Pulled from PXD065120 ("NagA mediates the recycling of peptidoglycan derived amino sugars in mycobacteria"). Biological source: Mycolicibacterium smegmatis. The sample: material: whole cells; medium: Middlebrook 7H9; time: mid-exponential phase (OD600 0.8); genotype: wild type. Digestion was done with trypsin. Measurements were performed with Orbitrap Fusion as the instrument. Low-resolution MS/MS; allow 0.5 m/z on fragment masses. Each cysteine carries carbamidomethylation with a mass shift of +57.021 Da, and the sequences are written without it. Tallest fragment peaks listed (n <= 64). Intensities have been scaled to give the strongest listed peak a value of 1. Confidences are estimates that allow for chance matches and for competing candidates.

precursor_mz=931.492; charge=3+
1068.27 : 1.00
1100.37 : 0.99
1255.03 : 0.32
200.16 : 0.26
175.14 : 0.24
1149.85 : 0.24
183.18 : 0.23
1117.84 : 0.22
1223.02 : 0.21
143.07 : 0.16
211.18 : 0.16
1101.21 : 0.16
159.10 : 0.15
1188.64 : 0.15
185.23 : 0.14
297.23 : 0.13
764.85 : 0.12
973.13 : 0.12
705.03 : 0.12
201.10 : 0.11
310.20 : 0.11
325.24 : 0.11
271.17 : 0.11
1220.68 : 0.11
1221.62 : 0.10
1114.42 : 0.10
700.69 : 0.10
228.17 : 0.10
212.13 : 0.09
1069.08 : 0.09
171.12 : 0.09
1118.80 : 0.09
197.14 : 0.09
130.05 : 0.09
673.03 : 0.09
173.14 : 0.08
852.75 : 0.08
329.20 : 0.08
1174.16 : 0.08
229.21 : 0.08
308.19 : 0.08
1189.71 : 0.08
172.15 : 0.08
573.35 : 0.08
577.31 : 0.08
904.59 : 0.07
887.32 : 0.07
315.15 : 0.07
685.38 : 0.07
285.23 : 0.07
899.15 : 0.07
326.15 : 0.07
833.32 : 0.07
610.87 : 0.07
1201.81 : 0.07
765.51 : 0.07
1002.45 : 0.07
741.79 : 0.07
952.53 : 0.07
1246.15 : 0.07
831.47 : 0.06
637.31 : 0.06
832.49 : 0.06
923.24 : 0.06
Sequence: GLNPIVPVVIM[Oxidation]DEREPGNITASEAVR
Chance of being right: 90%
PTMs: oxidation on M11; Elemental formula: C120H202N34O40S; Theoretical neutral mass: 2791.4538 Da; Share of listed intensity explained: 30%; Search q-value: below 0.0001; Precursor neutral mass: 2791.454 Da; Order not shown by the fragments: G1-L2, P4-V6, P7-V9, I10-D12, R14-E15, P16-E23, A24-V25
Annotated peaks: y(20)++ (1100.37), y(23)++ (1255.03), y(1) (175.14), y(21)++ or b(11) (1149.85), a(2) or b(3)++ (143.07), y(14)++ (764.85), y(11) (1114.42), y(13)++ (700.69), b(2) (171.12), y(3)++ (173.14), b(6)-NH3 (577.31), b(3) (285.23), y(17)++ (952.53)